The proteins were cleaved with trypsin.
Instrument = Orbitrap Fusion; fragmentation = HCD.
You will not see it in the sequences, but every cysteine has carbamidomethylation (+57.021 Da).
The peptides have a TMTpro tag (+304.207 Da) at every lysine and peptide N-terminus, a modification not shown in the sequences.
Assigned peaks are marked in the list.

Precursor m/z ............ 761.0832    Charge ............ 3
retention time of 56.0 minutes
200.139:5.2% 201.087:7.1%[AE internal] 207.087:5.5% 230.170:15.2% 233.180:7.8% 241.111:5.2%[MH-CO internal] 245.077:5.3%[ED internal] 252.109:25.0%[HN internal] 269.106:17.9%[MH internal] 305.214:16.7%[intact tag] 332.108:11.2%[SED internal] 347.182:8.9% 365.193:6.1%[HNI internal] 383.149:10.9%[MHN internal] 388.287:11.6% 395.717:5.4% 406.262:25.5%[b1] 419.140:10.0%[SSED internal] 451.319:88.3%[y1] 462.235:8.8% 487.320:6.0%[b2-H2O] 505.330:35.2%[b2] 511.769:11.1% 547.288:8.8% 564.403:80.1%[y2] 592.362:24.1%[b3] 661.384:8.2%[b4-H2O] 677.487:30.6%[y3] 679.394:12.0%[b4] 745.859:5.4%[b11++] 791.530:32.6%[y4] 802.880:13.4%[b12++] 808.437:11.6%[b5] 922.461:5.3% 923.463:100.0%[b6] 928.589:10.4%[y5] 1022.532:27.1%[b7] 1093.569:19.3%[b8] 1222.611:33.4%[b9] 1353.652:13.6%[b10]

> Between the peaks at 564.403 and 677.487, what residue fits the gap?
The match is leucine or isoleucine (L/I): gap 113.084, residue mass 113.084.

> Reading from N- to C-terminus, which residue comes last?
Lysine, i.e. K.

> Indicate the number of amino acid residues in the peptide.
Length: 15 residues.

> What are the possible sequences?
TVSSEDVAEMHNILK
Probability: 99%

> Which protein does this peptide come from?
Phosphatidylinositol 5-phosphate 4-kinase type-2 beta (Pip4k2b, O88377), residues 151 to 165.

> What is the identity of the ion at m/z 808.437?
The peak at m/z 808.437 is assigned to b5, which represents the first 5 residues (TVSSE), charge 1+.